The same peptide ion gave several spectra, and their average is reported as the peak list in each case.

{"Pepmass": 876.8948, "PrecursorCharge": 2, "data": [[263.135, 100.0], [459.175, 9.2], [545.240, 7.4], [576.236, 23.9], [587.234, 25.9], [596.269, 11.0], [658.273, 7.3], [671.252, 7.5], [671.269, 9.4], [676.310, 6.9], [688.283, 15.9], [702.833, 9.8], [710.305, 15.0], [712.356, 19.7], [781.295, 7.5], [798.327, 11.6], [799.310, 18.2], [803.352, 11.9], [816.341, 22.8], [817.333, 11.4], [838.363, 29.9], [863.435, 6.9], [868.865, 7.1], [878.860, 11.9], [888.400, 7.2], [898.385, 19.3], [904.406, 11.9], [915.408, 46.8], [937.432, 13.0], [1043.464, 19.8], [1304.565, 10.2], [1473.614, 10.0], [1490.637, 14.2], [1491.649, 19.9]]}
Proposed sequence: DTQNQTQVQNFGEPF 0.99
Mods: none; Molecular formula: C75H109N21O28; Monoisotopic mass: 1751.7751 Da; Bond coverage: 9 of 14; Order taken from the database: D1-N4, G12-E13, P14-F15
Ion assignments: y2 = 263.135; b4 = 459.175; b5 = 587.234; y5 = 596.269; b6-NH3 = 671.252; b6 = 688.283; y6 = 710.305; b7-H2O = 798.327; b7-NH3 = 799.310; b7 = 816.341; b7 isotope = 817.333; y7 = 838.363; b8-NH3 = 898.385; b8 = 915.408; y8 = 937.432; b9 = 1043.464; b11 = 1304.565; b13-NH3 = 1473.614; b13 = 1490.637; b13 isotope = 1491.649

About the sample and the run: The sample comes from Zea mays. Fragmentation | CID.